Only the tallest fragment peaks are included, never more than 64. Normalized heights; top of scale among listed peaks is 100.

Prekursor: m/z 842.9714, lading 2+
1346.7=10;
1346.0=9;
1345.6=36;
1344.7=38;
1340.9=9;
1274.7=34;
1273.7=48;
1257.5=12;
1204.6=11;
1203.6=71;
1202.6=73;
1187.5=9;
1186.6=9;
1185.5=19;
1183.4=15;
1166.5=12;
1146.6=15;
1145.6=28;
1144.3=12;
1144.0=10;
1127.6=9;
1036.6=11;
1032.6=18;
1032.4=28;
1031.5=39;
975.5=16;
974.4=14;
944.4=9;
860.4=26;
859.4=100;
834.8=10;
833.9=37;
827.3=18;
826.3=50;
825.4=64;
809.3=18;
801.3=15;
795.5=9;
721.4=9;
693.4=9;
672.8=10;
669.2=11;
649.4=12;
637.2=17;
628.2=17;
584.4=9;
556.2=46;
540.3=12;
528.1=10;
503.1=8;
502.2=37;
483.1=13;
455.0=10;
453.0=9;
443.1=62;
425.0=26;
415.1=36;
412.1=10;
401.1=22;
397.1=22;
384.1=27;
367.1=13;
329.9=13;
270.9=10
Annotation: [(401.1, "y3"), (412.1, "b5"), (483.1, "b6"), (502.2, "y4"), (503.1, "y4 isotope"), (540.3, "b7"), (637.2, "b8-NH3 or y12++"), (649.4, "y5"), (672.8, "y13++"), (693.4, "b9-H2O"), (809.3, "b10-NH3"), (833.9, "precursor-H2O++"), (859.4, "y7"), (860.4, "y7 isotope"), (974.4, "y8"), (1031.5, "y9"), (1032.4, "y9 isotope"), (1036.6, "b12"), (1145.6, "y10"), (1146.6, "y10 isotope"), (1166.5, "b13-NH3"), (1183.4, "b13"), (1185.5, "y11-NH3"), (1186.6, "y11-NH3 isotope"), (1202.6, "y11"), (1273.7, "y12"), (1274.7, "y12 isotope"), (1344.7, "y13"), (1345.6, "y13 isotope")]
Sequence: VGAIAAGNGDPLFTIIR
P(correct): 0.50
Also possible: VGAIAAGNGDPLFTLIR - 0.50

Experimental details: Biological source: Rhizobium cf. leguminosarum. Sample conditions: material: whole cell lysate; treatment: sulfoquinovose. Digestion protease: trypsin. The fragmentation method was CID, and the measurements were made on LTQ Orbitrap Elite. Low-resolution MS/MS; allow 0.5 m/z on fragment masses.